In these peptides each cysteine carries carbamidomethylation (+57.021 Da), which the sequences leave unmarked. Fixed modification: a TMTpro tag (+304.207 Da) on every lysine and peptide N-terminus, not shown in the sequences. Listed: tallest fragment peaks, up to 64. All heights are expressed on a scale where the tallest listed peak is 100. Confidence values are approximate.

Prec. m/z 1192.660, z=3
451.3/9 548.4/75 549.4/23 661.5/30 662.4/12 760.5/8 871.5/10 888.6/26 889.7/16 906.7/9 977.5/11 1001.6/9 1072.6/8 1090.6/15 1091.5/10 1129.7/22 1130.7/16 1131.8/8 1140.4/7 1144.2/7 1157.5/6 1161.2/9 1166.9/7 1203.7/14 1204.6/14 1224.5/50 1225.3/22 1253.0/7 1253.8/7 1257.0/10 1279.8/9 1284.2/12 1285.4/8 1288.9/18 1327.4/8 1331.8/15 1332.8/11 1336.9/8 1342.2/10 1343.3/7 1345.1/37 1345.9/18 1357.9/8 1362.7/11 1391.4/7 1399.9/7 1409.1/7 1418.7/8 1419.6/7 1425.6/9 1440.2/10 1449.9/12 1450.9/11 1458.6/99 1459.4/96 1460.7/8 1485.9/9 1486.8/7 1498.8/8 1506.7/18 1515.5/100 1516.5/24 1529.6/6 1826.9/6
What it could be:
#1 NEGVSSVLLGASNADQLMENIGAIQVLPK (99%)
Modified residues: only the fixed ones; Monoisotopic mass: 3574.9526 Da; Bond coverage: 13 of 28; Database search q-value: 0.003; From protein: Voltage-gated potassium channel subunit beta-2 (KCNAB2, Q13303); Location: 314-342; Organism: Homo sapiens
Fragment annotation: b26^2 (1458.6), y2 (548.4), b21^2 (1224.5), b24^2 (1345.1), y3 (661.5), y5 (888.6), y2 13C (549.4), y8 (1129.7), y5 13C (889.7), y8 13C (1130.7), b11 (1331.8), b8 (1090.6), b9 (1203.7), b9 13C (1204.6), y3 13C (662.4), b7 (977.5), b11 13C (1332.8), y5-NH3 (871.5), b8 13C (1091.5), y6 (1001.6), y1 (451.3), y11 (1485.9), b8-H2O or y7 (1072.6), y4 (760.5), b12 (1418.7), b25-H2O^2 (1399.9), b12 13C (1419.6), y11 13C (1486.8)

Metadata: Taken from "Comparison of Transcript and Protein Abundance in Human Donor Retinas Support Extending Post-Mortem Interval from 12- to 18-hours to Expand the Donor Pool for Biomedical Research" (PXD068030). Organism: Homo sapiens. Conditions of this sample: material: retina (macular punch inferior to fovea); mixed in multiplex: post-mortem interval 12 h and 18 h, 7 donors; fraction: high pH fraction 31% acetonitrile. Peptides were generated by digestion with trypsin. Mass spectrometer Orbitrap Eclipse, fragmentation CID. The fragment scans are low resolution (about ±0.5 m/z).